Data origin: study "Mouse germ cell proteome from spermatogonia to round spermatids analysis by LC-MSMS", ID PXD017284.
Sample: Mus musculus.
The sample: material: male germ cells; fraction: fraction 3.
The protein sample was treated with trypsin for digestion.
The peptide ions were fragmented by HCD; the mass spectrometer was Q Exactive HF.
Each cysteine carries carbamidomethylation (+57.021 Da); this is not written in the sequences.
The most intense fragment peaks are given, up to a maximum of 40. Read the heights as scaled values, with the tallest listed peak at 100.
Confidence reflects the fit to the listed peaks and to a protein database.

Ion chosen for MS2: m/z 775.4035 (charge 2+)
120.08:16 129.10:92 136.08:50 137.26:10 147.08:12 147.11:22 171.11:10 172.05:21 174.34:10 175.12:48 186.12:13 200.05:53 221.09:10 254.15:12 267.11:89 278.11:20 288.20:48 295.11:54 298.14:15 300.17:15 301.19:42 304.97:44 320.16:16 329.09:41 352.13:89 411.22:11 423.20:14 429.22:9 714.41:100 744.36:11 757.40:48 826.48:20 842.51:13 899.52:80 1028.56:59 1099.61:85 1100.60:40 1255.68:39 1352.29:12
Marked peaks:
y1 175.12
y2 288.20
y6 714.41
y7 842.51
y8 899.52
y9 1028.56
y10 1099.61
y12 1255.68
b2 295.11
b3 352.13
a2 267.11
int(VA) 171.11
int(GK) 186.12
int(YG) 221.09
int(YGV) 320.16
Imm-Y 136.08
Rank 1: MYGVAEGKPLSELR, very strong, 99%
Mods: none | Molecular formula: C68H112N18O21S | Error: -2.9 ppm | Cleavages seen: 9 of 13 | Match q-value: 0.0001 | Protein: Fructose-2,6-bisphosphatase TIGAR (Tigar, Q8BZA9) | Protein positions: 91-104 | Protein's organism: Mus musculus | Measured neutral mass: 1548.792 Da | Order taken from the database: M1-Y2, P9-E12